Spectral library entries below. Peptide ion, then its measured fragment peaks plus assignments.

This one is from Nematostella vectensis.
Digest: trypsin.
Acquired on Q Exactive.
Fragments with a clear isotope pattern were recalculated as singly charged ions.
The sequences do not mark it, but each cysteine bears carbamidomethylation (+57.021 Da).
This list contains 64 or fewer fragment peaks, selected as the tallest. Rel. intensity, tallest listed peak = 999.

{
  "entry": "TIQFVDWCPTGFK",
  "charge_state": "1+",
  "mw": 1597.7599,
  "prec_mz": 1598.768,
  "msms": {"343.195": [18, "b3"], "490.264": [25, "b4"], "531.293": 19, "549.303": [418, "y5"], "571.325": 15, "589.335": [27, "b5"], "692.308": [19, "y6-NH3"], "704.361": [35, "b6"], "709.333": [284, "y6"], "872.426": [24, "b7-H2O"], "890.443": [44, "b7"], "895.411": [443, "y7"], "992.430": [17, "y8-H2O"], "1010.439": [173, "y8"], "1032.460": [38, "b8-H2O"], "1050.468": [104, "b8"], "1109.507": [45, "y9"], "1236.660": 15, "1256.571": [56, "y10"], "1305.593": [17, "b11"], "1366.620": [30, "y11-H2O"], "1384.801": 999, "1434.670": 15, "1452.658": [66, "b12"], "1554.740": 77, "1580.755": [65, "precursor-H2O"], "1581.732": [44, "precursor-NH3"], "1649.217": 12}
}
Est. probability: 0.99

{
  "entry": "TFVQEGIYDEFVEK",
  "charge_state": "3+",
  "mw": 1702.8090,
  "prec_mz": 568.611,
  "msms": {"120.081": [218, "F immonium"], "129.066": 153, "129.102": [204, "y1-H2O"], "130.086": [53, "y1-NH3"], "132.081": 162, "136.076": [426, "Y immonium"], "143.118": 57, "147.113": [112, "y1"], "157.133": 75, "159.092": 71, "171.113": 48, "175.120": 59, "185.130": 63, "185.165": 999, "187.087": 139, "201.087": 43, "201.123": 184, "213.160": 484, "221.128": [149, "a2"], "228.134": 79, "229.118": 139, "245.076": 102, "249.124": [129, "b2"], "260.139": 379, "261.159": 115, "279.097": 74, "284.196": 209, "288.135": 251, "288.203": 127, "300.156": 209, "362.204": 225, "375.226": [61, "y3"], "392.142": 68, "408.141": 48, "413.240": 55, "445.159": 46, "509.272": 288, "522.294": [82, "y4"], "546.289": 54, "558.243": 46, "599.379": 62, "617.325": 221, "622.358": 78, "623.359": 130, "644.307": [56, "b6-H2O"], "651.336": [91, "y5"], "662.313": [80, "b6"], "722.372": 76, "737.382": 95, "738.384": 259, "745.421": 186, "766.359": [216, "y6"], "851.466": 198, "858.505": 151, "921.504": 144, "922.506": 948, "929.423": [249, "y7"], "987.548": 78, "1021.572": 70, "1058.586": 105, "1169.616": 63, "1187.625": 130, "1302.652": 312, "1415.738": 764}
}
Est. probability: 0.99

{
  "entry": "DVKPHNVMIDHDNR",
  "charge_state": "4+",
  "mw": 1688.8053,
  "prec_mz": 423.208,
  "msms": {"127.086": 120, "129.102": 830, "141.102": 53, "142.086": 105, "166.061": 76, "169.097": 113, "170.082": 58, "175.119": [147, "y1"], "186.124": [185, "int(NV-CO)"], "187.108": [947, "a2"], "203.121": 51, "207.124": [54, "int(PH-CO)"], "209.129": 55, "214.119": [81, "int(NV)"], "215.103": [72, "b2"], "217.137": 117, "226.154": [102, "int(KP)"], "235.119": [259, "int(PH)"], "252.109": [73, "int(HN)"], "253.093": [53, "int(DH)"], "272.136": [109, "y2-NH3"], "275.161": 45, "288.666": 68, "290.165": 102, "318.191": 58, "335.218": 77, "349.161": [58, "int(PHN)"], "363.213": [75, "int(KPH)"], "390.196": 80, "395.715": [61, "b7++"], "404.189": [340, "y3"], "411.855": 61, "444.541": 64, "445.140": 67, "448.232": [83, "int(PHNV)"], "461.235": [31, "b8++"], "486.574": 46, "486.904": 85, "541.247": [763, "y4"], "576.327": 56, "577.309": [77, "b5"], "577.316": 814, "579.273": [60, "int(PHNVM)"], "656.275": [603, "y5"], "665.809": 48, "688.423": 367, "691.350": [182, "b6"], "769.357": [370, "y6"], "900.398": [526, "y7"], "960.476": 166, "999.470": [112, "y8"], "1078.458": 40, "1113.511": [198, "y9"], "1132.558": 108, "1197.555": 72, "1250.569": [706, "y10"], "1260.543": 61, "1329.611": [136, "y11-H2O"], "1347.620": [999, "y11"], "1459.690": 108, "1475.714": [487, "y12"], "1574.783": [207, "y13"], "1672.786": 149, "1690.810": 71}
}
Est. probability: 0.99